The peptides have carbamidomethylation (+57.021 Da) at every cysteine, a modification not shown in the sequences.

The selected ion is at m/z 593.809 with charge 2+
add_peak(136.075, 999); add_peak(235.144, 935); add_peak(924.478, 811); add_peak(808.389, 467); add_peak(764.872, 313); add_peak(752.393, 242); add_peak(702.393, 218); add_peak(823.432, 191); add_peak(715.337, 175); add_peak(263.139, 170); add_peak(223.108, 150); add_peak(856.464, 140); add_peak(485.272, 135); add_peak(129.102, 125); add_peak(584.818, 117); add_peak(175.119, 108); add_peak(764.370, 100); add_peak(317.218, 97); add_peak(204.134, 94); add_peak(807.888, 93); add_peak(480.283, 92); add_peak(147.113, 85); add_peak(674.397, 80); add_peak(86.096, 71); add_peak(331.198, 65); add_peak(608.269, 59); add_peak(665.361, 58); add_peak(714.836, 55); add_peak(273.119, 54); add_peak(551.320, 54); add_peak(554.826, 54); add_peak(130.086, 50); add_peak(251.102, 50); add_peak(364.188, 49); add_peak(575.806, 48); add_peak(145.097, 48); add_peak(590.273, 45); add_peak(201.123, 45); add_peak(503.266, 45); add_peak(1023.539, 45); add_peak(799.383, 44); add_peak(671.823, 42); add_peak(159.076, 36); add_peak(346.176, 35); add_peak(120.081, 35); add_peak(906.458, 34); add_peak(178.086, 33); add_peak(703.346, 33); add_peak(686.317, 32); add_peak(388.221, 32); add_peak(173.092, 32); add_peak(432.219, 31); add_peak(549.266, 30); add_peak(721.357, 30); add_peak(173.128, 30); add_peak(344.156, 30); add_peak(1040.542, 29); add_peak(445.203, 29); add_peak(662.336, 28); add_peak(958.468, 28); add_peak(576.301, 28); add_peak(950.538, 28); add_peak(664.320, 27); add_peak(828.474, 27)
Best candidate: YVTASNAYLGK
Certainty: 99%
Modifications: none | Elemental formula: C54H83N13O17 | Share of listed intensity explained: 59% | Bonds covered: 10 of 10 | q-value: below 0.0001 | Precursor neutral mass: 1185.603 Da | Order not fixed by the main ion series: none
Labelled peaks:
add_peak(136.075, 999) <imm. Y>; add_peak(235.144, 935) <a2>; add_peak(924.478, 811) <y9>; add_peak(808.389, 467) <unassigned>; add_peak(764.872, 313) <unassigned>; add_peak(752.393, 242) <y7>; add_peak(702.393, 218) <unassigned>; add_peak(823.432, 191) <y8>; add_peak(715.337, 175) <unassigned>; add_peak(263.139, 170) <b2>; add_peak(223.108, 150) <unassigned>; add_peak(856.464, 140) <unassigned>; add_peak(485.272, 135) <unassigned>; add_peak(129.102, 125) <y1-H2O>; add_peak(584.818, 117) <unassigned>; add_peak(175.119, 108) <unassigned>; add_peak(764.370, 100) <unassigned>; add_peak(317.218, 97) <y3>; add_peak(204.134, 94) <y2>; add_peak(807.888, 93) <unassigned>; add_peak(480.283, 92) <y4>; add_peak(147.113, 85) <y1>; add_peak(674.397, 80) <unassigned>; add_peak(86.096, 71) <imm. L/I>; add_peak(331.198, 65) <unassigned>; add_peak(608.269, 59) <unassigned>; add_peak(665.361, 58) <y6>; add_peak(714.836, 55) <unassigned>; add_peak(273.119, 54) <internal-ASN>; add_peak(551.320, 54) <y5>; add_peak(554.826, 54) <unassigned>; add_peak(130.086, 50) <y1-NH3>; add_peak(251.102, 50) <unassigned>; add_peak(364.188, 49) <b3>; add_peak(575.806, 48) <unassigned>; add_peak(145.097, 48) <internal-TA-CO>; add_peak(590.273, 45) <unassigned>; add_peak(201.123, 45) <internal-VT>; add_peak(503.266, 45) <unassigned>; add_peak(1023.539, 45) <y10>; add_peak(799.383, 44) <unassigned>; add_peak(671.823, 42) <unassigned>; add_peak(159.076, 36) <internal-AS>; add_peak(346.176, 35) <b3-H2O>; add_peak(120.081, 35) <unassigned>; add_peak(906.458, 34) <unassigned>; add_peak(178.086, 33) <unassigned>; add_peak(703.346, 33) <unassigned>; add_peak(686.317, 32) <unassigned>; add_peak(388.221, 32) <unassigned>; add_peak(173.092, 32) <internal-TA>; add_peak(432.219, 31) <unassigned>; add_peak(549.266, 30) <unassigned>; add_peak(721.357, 30) <unassigned>; add_peak(173.128, 30) <internal-VT-CO>; add_peak(344.156, 30) <internal-ASNA>; add_peak(1040.542, 29) <unassigned>; add_peak(445.203, 29) <unassigned>; add_peak(662.336, 28) <unassigned>; add_peak(958.468, 28) <unassigned>; add_peak(576.301, 28) <unassigned>; add_peak(950.538, 28) <unassigned>; add_peak(664.320, 27) <unassigned>; add_peak(828.474, 27) <unassigned>

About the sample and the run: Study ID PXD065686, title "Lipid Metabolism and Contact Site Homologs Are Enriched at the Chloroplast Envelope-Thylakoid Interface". organism=Lathyrus oleraceus. Conditions of this sample: material: chloroplast membrane fraction; extract: sucrose gradient membrane fraction, in-gel tryptic digest. The peptides come from proteins digested with trypsin. Source instrument: Orbitrap Eclipse.